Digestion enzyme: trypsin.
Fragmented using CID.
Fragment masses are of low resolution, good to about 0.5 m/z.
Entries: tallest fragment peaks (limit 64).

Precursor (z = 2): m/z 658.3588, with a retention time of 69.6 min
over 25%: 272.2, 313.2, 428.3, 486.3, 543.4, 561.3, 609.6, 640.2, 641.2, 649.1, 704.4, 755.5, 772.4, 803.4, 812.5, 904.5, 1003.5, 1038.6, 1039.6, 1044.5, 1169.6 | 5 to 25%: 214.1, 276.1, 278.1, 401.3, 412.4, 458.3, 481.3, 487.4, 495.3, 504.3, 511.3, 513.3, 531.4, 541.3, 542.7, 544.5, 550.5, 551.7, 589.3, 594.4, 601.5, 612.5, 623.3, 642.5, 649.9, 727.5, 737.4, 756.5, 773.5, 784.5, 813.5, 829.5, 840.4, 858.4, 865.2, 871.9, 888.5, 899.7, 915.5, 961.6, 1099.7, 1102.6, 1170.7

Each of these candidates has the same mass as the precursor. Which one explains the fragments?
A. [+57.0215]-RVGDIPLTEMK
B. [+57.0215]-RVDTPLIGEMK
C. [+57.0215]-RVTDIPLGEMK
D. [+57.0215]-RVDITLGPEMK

Answer: D ([+57.0215]-RVDITLGPEMK). In terms of matched b and y ions, the counts are 8 for A, 10 for B, 9 for C and 16 for D.

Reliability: 85%
Annotation:
y2: 278.1
y4: 504.3
y5: 561.3
y8: 888.5
y9: 1003.5
y10: 1102.6
b1: 214.1
b2: 313.2
b3: 428.3
b4: 541.3
b6: 755.5
b7: 812.5
b9: 1038.6
b10: 1169.6
b6-H2O: 737.4
a4: 513.3
a7: 784.5
p-H2O²⁺: 649.1
b6+i: 756.5
b7+i: 813.5
b9+i: 1039.6
b10+i: 1170.7